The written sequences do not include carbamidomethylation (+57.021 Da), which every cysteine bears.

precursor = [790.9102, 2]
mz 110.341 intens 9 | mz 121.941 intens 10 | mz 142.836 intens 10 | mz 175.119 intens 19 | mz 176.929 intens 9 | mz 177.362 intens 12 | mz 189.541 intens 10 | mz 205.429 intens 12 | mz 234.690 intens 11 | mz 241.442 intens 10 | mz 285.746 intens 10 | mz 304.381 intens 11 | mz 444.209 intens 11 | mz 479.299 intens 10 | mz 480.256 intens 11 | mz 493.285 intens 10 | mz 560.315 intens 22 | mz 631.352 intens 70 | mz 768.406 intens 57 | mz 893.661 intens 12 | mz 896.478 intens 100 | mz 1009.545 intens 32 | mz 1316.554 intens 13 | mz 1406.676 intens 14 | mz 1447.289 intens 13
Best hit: LTDNQLQHAANSIR (prob. 0.99)
PTMs: none; Calculated monoisotopic mass: 1579.8067 Da; Error: -0.5 ppm; Share of listed intensity explained: 64%; Backbone bonds with an ion: 7 of 13; Taxon: Nitrososphaera viennensis
Peak identities: 175.119 y1; 560.315 y5; 631.352 y6; 768.406 y7; 896.478 y8; 1009.545 y9; 444.209 b4; 1406.676 b13

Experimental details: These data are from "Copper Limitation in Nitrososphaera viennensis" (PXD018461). Sample source (organism): Nitrososphaera viennensis EN76. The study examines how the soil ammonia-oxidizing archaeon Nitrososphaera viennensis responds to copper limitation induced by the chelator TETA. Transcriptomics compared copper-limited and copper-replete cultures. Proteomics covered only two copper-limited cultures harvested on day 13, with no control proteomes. Recorded for this sample: strain: EN76; material: cells; treatment: copper limitation (TETA chelator); time: 13 days; extract: TRIzol protein extract. For digestion, trypsin was used. Instrument | Q Exactive Plus. Processing: isotope clusters collapsed and converted to charge 1; other peaks left as measured.